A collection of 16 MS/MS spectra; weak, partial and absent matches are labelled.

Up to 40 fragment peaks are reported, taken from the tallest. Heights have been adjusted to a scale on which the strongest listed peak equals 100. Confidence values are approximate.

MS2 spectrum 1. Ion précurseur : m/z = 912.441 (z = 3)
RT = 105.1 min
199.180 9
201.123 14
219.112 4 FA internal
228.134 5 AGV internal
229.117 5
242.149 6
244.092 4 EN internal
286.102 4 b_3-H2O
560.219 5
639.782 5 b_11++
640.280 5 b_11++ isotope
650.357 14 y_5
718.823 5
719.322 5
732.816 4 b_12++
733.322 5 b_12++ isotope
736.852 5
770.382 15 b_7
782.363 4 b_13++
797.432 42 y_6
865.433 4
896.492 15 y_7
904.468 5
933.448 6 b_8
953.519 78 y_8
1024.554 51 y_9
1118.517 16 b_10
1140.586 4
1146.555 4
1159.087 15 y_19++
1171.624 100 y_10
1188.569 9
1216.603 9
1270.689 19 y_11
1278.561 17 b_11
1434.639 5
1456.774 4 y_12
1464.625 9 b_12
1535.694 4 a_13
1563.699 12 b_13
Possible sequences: {"SSENPVRYGQC(+57.02)WVFAGVFNTFLR picked at isotope +1": "90%"}

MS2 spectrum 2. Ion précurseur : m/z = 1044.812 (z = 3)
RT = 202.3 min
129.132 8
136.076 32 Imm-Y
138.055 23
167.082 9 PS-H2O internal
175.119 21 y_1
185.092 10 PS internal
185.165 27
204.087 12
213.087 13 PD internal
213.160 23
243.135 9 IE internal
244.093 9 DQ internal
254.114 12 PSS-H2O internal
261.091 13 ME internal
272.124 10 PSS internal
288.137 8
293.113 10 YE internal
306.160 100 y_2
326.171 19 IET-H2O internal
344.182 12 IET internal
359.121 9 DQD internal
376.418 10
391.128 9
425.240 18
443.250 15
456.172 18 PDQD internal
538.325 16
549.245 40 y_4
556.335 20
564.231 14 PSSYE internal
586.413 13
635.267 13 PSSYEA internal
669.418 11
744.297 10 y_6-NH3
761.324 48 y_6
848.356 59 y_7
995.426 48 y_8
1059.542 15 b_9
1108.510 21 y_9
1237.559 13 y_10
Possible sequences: {"(+43.01)-VIETLLMDTPSSYEAAMELFSPDQDMR": "90%"}

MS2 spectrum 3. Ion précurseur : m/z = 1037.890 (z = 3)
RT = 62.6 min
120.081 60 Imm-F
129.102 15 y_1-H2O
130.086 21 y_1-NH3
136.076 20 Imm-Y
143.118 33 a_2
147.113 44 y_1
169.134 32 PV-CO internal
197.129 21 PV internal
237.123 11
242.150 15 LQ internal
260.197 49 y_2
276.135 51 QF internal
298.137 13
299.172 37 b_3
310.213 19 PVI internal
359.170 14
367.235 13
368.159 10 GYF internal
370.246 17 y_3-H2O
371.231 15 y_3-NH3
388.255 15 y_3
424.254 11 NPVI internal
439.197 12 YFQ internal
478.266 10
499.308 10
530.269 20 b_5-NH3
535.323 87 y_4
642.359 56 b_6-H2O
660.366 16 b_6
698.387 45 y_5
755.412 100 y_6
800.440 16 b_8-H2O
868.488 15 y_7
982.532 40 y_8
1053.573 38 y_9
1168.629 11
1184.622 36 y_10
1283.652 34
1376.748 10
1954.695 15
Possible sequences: {"GLQFTLGTSANPVIVDTIVMANLGYFQLK picked at isotope +1": "75%", "GLQFTLGTSAN(+0.98)PVIVDTIVMANLGYFQLK": "15%"}

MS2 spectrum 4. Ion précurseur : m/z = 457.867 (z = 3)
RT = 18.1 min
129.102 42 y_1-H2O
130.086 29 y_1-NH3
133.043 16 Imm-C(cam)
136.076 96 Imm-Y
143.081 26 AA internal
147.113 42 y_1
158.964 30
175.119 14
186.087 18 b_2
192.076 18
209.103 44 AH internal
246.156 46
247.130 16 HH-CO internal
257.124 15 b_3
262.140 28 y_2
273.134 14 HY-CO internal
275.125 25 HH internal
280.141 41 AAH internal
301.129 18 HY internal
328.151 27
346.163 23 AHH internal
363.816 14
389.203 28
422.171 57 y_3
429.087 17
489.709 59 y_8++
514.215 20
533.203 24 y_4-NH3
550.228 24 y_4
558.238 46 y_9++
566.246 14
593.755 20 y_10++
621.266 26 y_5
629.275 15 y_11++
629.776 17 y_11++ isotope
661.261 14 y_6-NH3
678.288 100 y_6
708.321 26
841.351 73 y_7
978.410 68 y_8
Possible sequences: {"(+43.01)-AAAHHYGAQC(+57.02)DK": "99%"}

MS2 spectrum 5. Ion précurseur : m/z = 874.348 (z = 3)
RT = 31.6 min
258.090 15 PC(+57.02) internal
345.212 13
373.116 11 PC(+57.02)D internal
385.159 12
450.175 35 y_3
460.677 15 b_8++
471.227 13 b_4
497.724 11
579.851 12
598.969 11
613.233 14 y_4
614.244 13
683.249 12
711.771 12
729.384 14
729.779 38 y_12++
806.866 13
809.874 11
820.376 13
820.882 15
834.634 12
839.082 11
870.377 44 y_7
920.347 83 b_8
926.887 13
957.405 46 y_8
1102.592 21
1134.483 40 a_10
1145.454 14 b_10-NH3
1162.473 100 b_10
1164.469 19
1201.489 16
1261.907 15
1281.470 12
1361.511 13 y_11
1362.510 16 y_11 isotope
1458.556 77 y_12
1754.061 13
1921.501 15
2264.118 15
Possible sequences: {"QRGESC(+57.02)SDLEPC(+57.02)DESSGLYC(+57.02)DR picked at isotope +1": "90%"}

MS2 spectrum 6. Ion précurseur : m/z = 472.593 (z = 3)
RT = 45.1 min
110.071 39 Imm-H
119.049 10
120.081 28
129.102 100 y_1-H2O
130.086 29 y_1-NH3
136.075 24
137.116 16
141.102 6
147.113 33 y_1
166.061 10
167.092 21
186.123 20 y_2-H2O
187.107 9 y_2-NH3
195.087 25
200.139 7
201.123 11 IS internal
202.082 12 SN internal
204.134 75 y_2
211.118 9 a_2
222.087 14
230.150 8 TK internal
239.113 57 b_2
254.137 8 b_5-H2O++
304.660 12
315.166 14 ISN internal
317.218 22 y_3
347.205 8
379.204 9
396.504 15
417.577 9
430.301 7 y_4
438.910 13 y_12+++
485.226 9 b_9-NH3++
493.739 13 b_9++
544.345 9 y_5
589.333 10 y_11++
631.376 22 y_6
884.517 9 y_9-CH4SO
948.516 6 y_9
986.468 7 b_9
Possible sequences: {"THTKGM(+15.99)ISNLLGK": "99%"}

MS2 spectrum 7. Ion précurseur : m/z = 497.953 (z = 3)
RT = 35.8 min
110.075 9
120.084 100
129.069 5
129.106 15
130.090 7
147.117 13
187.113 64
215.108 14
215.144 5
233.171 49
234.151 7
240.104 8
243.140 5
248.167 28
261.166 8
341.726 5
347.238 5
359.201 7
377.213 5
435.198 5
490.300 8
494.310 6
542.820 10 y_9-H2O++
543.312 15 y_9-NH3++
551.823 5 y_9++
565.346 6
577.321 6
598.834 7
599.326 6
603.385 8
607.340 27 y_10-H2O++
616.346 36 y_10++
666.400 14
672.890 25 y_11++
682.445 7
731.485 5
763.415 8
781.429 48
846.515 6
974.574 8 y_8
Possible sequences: {"FLEQKN(+0.98)KLLETK": "70%", "FLEQ(+0.98)KNKLLETK": "15%"}

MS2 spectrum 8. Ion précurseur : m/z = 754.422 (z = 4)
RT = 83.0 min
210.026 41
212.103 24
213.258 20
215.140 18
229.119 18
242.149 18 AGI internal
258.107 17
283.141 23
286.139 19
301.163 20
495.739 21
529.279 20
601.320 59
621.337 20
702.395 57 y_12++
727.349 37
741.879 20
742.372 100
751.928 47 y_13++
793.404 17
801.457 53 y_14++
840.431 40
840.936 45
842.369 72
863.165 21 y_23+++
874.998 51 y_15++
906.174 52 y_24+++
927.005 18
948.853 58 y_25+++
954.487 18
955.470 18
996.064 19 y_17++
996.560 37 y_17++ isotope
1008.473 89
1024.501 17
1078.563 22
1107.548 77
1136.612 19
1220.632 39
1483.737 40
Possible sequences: {"AVQEAQRAGIEIFVVVVGRQVNEPHIR": "90%"}

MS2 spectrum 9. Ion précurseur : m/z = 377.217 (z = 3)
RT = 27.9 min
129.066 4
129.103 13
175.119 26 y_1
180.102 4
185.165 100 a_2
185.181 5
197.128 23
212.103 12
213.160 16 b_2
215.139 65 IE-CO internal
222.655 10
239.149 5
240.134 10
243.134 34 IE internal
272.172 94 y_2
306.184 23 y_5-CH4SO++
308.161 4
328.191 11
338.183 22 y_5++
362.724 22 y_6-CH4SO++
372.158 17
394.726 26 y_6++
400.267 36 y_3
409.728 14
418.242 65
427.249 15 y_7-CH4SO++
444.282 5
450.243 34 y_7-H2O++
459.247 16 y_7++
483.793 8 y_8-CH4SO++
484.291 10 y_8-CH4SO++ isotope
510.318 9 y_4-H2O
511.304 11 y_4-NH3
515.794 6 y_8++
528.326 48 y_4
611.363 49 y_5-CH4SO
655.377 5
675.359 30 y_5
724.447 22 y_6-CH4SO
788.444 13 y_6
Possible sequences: {"VIEIM(+15.99)QKPR": "99%"}

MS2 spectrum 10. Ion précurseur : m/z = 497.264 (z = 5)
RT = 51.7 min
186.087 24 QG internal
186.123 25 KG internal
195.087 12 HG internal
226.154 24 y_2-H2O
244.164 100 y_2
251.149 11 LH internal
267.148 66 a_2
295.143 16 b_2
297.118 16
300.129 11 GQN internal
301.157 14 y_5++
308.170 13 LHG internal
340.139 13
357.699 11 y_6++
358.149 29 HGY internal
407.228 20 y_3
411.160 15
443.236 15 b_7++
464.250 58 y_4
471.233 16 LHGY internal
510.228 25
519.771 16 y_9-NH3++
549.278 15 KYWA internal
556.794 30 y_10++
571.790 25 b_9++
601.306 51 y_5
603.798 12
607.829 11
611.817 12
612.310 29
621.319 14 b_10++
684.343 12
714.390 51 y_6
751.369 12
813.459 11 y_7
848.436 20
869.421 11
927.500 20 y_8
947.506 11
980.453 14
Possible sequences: {"FFKGNKYWAVQGQNVLHGYPK picked at isotope +1": "90%"}

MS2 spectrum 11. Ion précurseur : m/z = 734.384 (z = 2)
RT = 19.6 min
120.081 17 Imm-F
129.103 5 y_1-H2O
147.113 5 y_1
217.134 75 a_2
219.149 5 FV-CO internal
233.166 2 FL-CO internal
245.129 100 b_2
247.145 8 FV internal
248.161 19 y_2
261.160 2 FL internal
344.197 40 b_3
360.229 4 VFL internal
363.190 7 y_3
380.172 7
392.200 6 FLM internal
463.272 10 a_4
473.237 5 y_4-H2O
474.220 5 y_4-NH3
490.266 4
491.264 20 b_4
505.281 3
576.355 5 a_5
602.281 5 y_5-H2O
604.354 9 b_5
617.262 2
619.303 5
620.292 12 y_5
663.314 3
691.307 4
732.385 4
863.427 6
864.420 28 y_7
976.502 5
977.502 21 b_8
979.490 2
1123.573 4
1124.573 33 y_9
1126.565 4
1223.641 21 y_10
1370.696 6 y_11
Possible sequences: {"PFVFLMIEQN(+0.98)TK": "98%"}

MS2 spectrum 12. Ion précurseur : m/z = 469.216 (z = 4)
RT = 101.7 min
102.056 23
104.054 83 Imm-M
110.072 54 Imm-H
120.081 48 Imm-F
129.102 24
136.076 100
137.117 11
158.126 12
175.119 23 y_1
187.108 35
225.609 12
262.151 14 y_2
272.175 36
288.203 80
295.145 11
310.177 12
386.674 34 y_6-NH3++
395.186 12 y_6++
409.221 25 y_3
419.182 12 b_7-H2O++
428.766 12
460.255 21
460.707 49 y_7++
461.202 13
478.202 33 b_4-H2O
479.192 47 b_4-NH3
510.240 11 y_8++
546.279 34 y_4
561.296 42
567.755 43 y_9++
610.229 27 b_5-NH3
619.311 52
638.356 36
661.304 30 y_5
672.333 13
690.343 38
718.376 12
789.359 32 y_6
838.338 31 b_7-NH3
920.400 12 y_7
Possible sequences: {"QQ(+0.98)THMLDVMQDHFSR": "85%", "Q(+0.98)QTHMLDVMQDHFSR": "10%"}

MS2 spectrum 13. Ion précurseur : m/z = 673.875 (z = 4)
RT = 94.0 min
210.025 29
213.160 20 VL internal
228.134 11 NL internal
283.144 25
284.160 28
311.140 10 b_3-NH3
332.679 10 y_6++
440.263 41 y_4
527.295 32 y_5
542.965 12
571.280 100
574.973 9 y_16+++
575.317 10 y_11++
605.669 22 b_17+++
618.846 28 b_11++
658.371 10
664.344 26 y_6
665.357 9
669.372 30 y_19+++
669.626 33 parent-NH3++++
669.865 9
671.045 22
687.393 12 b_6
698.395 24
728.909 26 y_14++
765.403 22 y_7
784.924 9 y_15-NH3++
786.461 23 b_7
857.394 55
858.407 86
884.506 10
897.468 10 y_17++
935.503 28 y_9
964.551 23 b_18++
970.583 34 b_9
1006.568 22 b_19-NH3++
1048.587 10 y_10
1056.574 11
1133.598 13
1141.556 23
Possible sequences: {"GRNLFVVLAHEIGHTLGLTHSPAPR": "99%"}

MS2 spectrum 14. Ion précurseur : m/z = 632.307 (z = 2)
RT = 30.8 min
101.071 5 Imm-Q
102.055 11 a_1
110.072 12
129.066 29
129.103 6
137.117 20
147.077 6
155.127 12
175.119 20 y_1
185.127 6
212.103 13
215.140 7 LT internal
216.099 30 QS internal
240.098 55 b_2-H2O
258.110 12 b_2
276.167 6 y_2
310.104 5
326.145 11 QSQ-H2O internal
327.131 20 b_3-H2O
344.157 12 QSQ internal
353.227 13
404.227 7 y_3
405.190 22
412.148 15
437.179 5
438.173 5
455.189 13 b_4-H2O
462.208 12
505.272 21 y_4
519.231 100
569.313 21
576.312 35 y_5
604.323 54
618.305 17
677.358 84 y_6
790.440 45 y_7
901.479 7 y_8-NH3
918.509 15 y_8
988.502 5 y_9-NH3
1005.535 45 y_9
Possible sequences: {"EQSQLTATQTR picked at isotope +1": "90%"}

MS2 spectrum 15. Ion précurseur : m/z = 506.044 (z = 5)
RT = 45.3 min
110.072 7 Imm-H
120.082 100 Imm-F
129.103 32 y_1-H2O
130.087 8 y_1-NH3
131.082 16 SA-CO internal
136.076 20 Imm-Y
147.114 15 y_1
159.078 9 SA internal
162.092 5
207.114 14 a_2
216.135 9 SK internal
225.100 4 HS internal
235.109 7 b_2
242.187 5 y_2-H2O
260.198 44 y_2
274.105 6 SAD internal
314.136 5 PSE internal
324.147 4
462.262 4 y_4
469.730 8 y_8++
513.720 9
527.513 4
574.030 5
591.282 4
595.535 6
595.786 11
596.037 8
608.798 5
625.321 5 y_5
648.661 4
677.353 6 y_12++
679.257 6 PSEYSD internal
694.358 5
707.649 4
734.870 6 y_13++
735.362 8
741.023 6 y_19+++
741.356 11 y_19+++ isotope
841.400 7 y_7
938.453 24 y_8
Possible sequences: {"FSADYHSHLDSLSKPSEYSDLK": "90%"}

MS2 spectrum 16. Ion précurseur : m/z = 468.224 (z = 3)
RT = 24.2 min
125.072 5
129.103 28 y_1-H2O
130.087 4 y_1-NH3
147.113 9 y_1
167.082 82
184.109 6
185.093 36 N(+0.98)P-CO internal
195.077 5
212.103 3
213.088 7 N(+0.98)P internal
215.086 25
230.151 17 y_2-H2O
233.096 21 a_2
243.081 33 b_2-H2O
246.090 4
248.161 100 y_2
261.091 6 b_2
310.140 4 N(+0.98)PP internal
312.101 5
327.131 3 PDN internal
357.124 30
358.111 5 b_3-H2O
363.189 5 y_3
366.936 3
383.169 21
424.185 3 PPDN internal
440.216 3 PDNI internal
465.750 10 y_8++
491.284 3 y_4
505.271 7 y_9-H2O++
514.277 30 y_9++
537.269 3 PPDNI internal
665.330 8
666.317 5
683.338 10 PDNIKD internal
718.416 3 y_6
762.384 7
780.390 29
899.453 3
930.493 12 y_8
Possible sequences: {"EMN(+0.98)PPDNIKDTK": "98%"}

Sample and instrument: The specimen is from Homo sapiens. Proteins were cut into peptides with trypsin. How were the ions fragmented? By HCD.